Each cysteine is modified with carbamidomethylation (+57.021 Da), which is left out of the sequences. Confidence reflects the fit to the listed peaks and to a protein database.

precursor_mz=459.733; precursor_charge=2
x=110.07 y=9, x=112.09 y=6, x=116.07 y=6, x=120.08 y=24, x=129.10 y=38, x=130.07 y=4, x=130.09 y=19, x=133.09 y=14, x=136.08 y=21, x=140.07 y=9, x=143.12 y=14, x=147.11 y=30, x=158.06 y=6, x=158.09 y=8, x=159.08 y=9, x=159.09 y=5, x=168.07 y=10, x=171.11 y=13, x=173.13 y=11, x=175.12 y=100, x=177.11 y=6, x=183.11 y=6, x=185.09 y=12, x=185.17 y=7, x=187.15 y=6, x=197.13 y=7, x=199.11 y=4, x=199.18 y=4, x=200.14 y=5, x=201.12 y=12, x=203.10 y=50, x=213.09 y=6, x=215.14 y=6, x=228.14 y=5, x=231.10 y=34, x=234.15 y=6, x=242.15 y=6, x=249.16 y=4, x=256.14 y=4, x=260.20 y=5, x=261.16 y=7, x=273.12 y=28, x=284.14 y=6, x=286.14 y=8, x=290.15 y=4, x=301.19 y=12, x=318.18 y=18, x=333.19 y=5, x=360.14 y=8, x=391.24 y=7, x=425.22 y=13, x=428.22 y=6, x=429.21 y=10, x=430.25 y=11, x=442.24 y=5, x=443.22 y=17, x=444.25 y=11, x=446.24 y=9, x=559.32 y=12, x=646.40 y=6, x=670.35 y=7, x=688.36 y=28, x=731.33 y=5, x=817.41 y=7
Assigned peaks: y1 +K = 147.11; y2 +N = 261.16; y3 +G = 318.18; y4 +Q = 446.24; y5 +L = 559.32; y6 +E = 688.36; y7 +E = 817.41; b2 +TE = 231.10; b3 +E = 360.14; y1-H2O = 129.10; y1-NH3 = 130.09; y4-H2O = 428.22; y4-NH3 = 429.21; y6-H2O = 670.35; b2-H2O = 213.09; a2 = 203.10
Proposed sequence: TEELQGNK
Probability: 0.99
Modifications: none; Elemental formula: C37H63N11O16; Bond coverage: 7 of 7; Precursor neutral mass: 917.451 Da; Cleavage: one end was not made by the enzyme

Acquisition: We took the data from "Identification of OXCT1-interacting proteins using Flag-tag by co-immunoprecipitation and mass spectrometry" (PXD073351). Sample: Homo sapiens. Sample details: strain: Huh7; material: cells; extract: Flag immunoprecipitate, in-gel trypsin digest. The proteins had been digested by trypsin. How were the spectra acquired? On Q Exactive HF-X, using HCD.